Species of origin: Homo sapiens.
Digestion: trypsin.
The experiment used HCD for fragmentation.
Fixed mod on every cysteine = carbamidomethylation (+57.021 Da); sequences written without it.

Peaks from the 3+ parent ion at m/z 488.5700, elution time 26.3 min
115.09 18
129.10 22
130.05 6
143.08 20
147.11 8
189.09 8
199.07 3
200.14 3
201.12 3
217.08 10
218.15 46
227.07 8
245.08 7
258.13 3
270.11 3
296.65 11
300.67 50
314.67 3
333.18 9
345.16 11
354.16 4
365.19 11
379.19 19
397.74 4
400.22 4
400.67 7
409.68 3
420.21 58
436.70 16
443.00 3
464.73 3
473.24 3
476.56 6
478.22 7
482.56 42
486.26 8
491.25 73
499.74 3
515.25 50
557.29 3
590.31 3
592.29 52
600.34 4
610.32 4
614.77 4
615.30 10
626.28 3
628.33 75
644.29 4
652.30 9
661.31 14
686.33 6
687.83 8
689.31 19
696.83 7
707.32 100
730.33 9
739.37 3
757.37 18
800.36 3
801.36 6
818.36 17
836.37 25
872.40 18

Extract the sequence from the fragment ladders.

Precursor m/z 488.5700 at 3+ works out to 1462.688 Da neutral mass.

Stepping through the y ions from the C-terminus, beginning from water plus a proton (19.018):
y1 147.11: +128.09 = K
y2 218.15: +71.04 = A
y3 333.18: +115.03 = D
y4 420.21: +87.03 = S
y5 491.25: +71.04 = A
y6 592.29: +101.04 = T
y7 707.32: +115.03 = D
y8 836.37: +129.05 = E
End of the y ladder to MH+: 627.33 = residues not identified by this step

Starting from a proton (1.007), the b series reads from the N-terminus:
b2 143.08: +142.07 = possibly A + A
b4 400.22: +257.14 = a gap (could be E + K, or R + T, in either order)
b5 515.25: +115.03 = D
b6 628.33: +113.08 = L/I
b7 757.37: +129.04 = E
b8 872.40: +115.03 = D

That gives [142.07][257.14]DLEDTASDAK; these steps do not settle the rest. Each L may be isoleucine.

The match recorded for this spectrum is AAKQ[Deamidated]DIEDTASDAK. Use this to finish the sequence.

142.07 Da is AA, whose residues add up to 142.074.
257.14 Da is KQ[Deamidated], whose residues add up to 257.138.
Total: 1462.679 Da calculated, 1462.688 Da from the precursor.

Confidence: 99%
Peaks accounted for: 147.11 [y1], 218.15 [y2], 333.18 [y3], 420.21 [y4], 491.25 [y5], 592.29 [y6], 296.65 [y6^2+], 707.32 [y7], 354.16 [y7^2+], 836.37 [y8], 661.31 [y12^2+], 696.83 [y13^2+], 143.08 [b2], 400.22 [b4], 515.25 [b5], 258.13 [b5^2+], 628.33 [b6], 314.67 [b6^2+], 757.37 [b7], 379.19 [b7^2+], 872.40 [b8], 436.70 [b8^2+], 129.10 [y1-H2O], 200.14 [y2-H2O], 201.12 [y2-NH3], 473.24 [y5-H2O], 689.31 [y7-H2O], 345.16 [y7-H2O^2+], 818.36 [y8-H2O], 409.68 [y8-H2O^2+], 652.30 [y12-H2O^2+], 687.83 [y13-H2O^2+], 610.32 [b6-H2O], 739.37 [b7-H2O], 478.22 [b9-H2O^2+], 614.77 [b12-H2O^2+], 115.09 [a2], 600.34 [a6], 482.56 [p-H2O^3+], 189.09 [internal-DT-CO], 199.07 [internal-DT-H2O], 217.08 [internal-DT], 245.08 [internal-Q[Deamidated]D], 486.26 [internal-KQ[Deamidated]DI]